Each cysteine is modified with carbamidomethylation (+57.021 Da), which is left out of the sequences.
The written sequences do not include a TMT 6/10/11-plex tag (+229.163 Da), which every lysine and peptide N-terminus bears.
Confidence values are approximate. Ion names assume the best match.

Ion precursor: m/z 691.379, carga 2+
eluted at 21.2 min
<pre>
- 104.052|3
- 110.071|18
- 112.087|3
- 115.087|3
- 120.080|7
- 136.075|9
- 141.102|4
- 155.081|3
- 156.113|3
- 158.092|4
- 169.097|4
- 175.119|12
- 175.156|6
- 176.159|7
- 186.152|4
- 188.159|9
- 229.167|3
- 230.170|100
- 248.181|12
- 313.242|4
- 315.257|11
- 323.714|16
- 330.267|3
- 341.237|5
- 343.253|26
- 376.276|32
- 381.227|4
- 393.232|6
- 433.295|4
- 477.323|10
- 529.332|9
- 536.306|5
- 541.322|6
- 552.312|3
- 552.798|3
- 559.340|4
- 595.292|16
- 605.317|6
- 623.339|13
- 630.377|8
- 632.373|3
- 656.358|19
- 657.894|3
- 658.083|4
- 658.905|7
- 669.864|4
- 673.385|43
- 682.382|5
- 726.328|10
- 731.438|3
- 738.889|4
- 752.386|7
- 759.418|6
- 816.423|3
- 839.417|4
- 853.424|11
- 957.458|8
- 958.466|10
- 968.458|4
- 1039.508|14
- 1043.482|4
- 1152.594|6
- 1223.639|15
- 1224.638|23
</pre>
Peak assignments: 376.276 (y1 +K) | 536.306 (y2 +C) | 623.339 (y3 +S) | 752.386 (y4 +E) | 853.424 (y5 +T) | 1039.508 (y6 +W) | 343.253 (b1 +L) | 529.332 (b2 +W) | 630.377 (b3 +T) | 759.418 (b4 +E) | 605.317 (y3-H2O) | 315.257 (a1) | 682.382 (prec-H2O++) | 230.170 (tag ion)
Interpretation: LWTESCK, probability 99%
Mods: only the fixed ones; Calculated mass: 1380.7477 Da; Matched intensity: 40%; Bond coverage: 6 of 6; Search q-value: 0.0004; From protein: Polyprenol dehydrogenase (DHRSX, A0A8V0X591); Position in protein: 331-337; Neutral mass: 1380.743 Da

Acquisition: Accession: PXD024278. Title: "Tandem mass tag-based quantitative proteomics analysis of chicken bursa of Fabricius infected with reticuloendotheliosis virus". Source species: Gallus gallus. Sample details: strain: specific-pathogen-free chicken; material: bursa of Fabricius; fraction: 5. Protease for the digest: trypsin. The peptide ions were fragmented by HCD; the mass spectrometer was Q Exactive Plus.